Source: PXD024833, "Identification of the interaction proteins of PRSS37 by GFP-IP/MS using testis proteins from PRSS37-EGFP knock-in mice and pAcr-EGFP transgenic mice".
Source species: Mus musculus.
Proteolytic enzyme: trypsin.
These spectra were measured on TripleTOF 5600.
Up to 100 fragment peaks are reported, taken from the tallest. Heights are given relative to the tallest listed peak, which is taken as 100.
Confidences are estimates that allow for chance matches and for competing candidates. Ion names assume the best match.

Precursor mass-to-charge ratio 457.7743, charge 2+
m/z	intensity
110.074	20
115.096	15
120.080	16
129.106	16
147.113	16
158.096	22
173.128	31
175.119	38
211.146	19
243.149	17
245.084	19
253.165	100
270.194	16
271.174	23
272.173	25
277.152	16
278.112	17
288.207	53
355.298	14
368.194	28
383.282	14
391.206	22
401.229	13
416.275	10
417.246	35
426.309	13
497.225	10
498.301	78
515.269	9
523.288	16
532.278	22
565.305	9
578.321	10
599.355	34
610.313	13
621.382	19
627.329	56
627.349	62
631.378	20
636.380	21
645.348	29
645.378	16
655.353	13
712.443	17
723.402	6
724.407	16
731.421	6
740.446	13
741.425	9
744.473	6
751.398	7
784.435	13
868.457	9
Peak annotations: 175.12 is y1, 288.21 is y2, 417.25 is y3, 532.28 is y4, 645.35 is y5, 401.23 is y6++, 270.19 is b2, 383.28 is b3, 498.30 is b4, 627.35 is b5, 271.17 is y2-NH3, 784.44 is y6-NH3, 253.17 is b2-NH3, 610.31 is b5-NH3, 723.40 is b6-NH3, 599.36 is a5
Possible identities:
#1 IRLDELR [0.99]
Molecular formula: C39H71N13O12
Explained intensity: 47%
Bonds covered: 6 of 6
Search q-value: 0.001
Protein's organism: Mus musculus
Neutral mass: 913.534 Da
Order taken from the database: none